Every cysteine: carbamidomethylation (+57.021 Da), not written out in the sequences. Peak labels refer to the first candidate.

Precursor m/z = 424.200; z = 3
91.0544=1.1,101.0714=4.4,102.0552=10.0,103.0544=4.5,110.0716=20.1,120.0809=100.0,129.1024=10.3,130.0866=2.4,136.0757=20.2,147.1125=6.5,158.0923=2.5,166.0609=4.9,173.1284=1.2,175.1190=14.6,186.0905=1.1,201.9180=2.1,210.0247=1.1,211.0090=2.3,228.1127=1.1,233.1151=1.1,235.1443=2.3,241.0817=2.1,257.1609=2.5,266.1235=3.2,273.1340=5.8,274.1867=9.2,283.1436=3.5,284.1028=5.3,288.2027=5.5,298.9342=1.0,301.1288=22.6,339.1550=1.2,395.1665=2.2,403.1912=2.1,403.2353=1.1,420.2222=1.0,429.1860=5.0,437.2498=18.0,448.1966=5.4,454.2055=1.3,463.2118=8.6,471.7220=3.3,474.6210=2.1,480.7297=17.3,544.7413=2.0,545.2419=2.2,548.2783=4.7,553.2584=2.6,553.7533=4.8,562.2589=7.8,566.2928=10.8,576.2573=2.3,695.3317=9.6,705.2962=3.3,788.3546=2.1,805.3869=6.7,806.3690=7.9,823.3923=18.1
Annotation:
175.12 y1
274.19 y2
437.25 y3
566.29 y4
695.33 y5
823.39 y6
480.73 y7^2+
562.26 y8^2+
448.20 b3
576.26 b4
705.30 b5
158.09 y1-17
257.16 y2-17
420.22 y3-17
548.28 y4-18
805.39 y6-18
806.37 y6-17
403.19 y6-18^2+
471.72 y7-18^2+
553.26 y8-18^2+
553.75 y8-17^2+
283.14 a2
266.12 int(HQ)
273.13 int(YH-28)
301.13 int(YH)
395.17 int(HQE)
429.19 int(YHQ)
101.07 immonium Q
102.06 immonium E
110.07 immonium H
120.08 immonium F
136.08 immonium Y
Likeliest peptide: FYHQEEYVR - very high
PTMs: none | Molecular formula: C59H79N15O17 | Calculated monoisotopic mass: 1269.5778 Da | Bonds covered: 8 of 8 | Precursor neutral mass: 1269.578 Da | Residues the ladder does not order: none

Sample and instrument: Sample organism: Homo sapiens. Sample details: material: lung tissue; clinical group: lung adenocarcinoma tumor; method: nanoLC-MS/MS, Q Exactive Plus, data-dependent, label-free. Method used for fragmentation: HCD.